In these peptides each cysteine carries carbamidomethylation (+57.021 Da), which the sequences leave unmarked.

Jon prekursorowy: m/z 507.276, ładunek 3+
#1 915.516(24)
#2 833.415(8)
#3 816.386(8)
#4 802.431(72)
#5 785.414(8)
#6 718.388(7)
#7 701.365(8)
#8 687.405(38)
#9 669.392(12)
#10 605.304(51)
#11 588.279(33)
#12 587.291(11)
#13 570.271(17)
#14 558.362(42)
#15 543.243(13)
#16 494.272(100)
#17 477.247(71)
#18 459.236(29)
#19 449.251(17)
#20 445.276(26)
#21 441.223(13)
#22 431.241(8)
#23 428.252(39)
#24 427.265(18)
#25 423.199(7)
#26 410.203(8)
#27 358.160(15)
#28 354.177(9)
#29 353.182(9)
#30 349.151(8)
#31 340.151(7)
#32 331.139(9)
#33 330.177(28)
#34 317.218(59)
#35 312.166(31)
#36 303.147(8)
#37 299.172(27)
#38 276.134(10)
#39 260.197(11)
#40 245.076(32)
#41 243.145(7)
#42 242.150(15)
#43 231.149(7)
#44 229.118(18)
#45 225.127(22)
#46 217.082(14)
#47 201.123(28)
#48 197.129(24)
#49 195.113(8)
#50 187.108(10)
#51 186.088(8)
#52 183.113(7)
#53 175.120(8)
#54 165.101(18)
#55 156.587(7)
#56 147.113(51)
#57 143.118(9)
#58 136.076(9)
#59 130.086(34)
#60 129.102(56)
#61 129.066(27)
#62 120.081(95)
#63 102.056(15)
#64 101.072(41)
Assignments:
y1 147.11
y2 260.20
y3 317.22
y4 445.28
y5 558.36
y6 687.41
y7 802.43
y8 915.52
b3 243.15
b4 330.18
b5 477.25
b6 605.30
b7 718.39
b8 833.42
y1-H2O 129.10
y1-NH3 130.09
y4-H2O 427.27
y4-NH3 428.25
y6-H2O 669.39
b4-H2O 312.17
b4-H2O^2+ 156.59
b5-H2O 459.24
b6-H2O 587.29
b6-NH3 588.28
b7-NH3 701.37
b8-NH3 816.39
a5 449.25
int QG 186.09
int LN[Deamidated]-CO 201.12
int N[Deamidated]E-CO 217.08
int LN[Deamidated] 229.12
int QL 242.15
int N[Deamidated]E 245.08
int FQ 276.13
int LQG 299.17
int LN[Deamidated]E-H2O 340.15
int GGSF 349.15
int LN[Deamidated]E 358.16
immonium Q 101.07
immonium E 102.06
immonium F 120.08
Proposed peptides:
#1 KGGSFQLN[Deamidated]ELQGLK (confidence 0.99)
Calculated mass: 1518.8042 Da | Backbone bonds with an ion: 11 of 13 | Source protein: Lactotransferrin (LTF, P02788) | Taxon: Homo sapiens | Order not fixed by the main ion series: K1-G3

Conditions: Sampled organism(s): Homo sapiens. Experimental condition: material: ejaculated spermatozoa. Digested with trypsin. Which fragmentation method? HCD.